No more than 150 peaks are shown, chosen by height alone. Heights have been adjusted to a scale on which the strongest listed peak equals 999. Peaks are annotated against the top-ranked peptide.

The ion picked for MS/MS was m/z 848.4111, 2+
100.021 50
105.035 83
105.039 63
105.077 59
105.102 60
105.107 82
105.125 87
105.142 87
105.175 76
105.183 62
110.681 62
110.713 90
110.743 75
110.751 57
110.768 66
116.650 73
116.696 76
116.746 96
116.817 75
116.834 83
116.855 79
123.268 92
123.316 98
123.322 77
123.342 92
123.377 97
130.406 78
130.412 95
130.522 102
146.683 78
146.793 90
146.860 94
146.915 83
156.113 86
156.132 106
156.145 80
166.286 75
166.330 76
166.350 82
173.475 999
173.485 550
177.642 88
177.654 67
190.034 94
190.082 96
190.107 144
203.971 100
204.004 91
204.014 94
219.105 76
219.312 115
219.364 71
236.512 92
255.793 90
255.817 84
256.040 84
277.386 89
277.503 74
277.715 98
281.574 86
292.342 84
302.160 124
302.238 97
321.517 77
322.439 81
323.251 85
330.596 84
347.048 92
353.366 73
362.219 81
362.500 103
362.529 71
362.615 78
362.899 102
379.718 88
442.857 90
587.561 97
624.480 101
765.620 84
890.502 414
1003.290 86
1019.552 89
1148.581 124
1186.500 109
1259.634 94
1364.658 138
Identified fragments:
| m/z | ion |
|---|---|
| 890.502 | y7 |
| 1019.552 | y8 +E |
| 1148.581 | y9 +E |
| 1364.658 | y11 +DT |
Interpretation: LAM(+15.99)DTEEPQYLELK
Assignment confidence: 0.90
PTMs: oxidation on M3; Chemical formula: C74H118N16O27S; Monoisotopic mass: 1694.8073 Da; Bonds covered: 4 of 13; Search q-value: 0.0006; Protein match: DNA-directed RNA polymerase subunit alpha (rpoA, Q72CF4); Position in protein: 102-115; Species: Nitratidesulfovibrio vulgaris

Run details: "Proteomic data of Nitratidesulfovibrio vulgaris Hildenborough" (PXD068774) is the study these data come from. Sample species: Nitratidesulfovibrio vulgaris str. Hildenborough. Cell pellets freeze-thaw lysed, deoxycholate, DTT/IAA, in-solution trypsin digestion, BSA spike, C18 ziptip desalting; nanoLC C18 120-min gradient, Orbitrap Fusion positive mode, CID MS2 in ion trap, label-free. Recorded for this sample: strain: Hildenborough DSM 644; material: whole cell pellet; treatment: no sulfamethoxazole; dose: 0 µM; medium: hydrogen, acetate, sulfate; time: day 31, late stationary phase; extract: tryptic digest of crude extract. The digesting enzyme was trypsin. Instrument used: Orbitrap Fusion. Fragmentation used: HCD.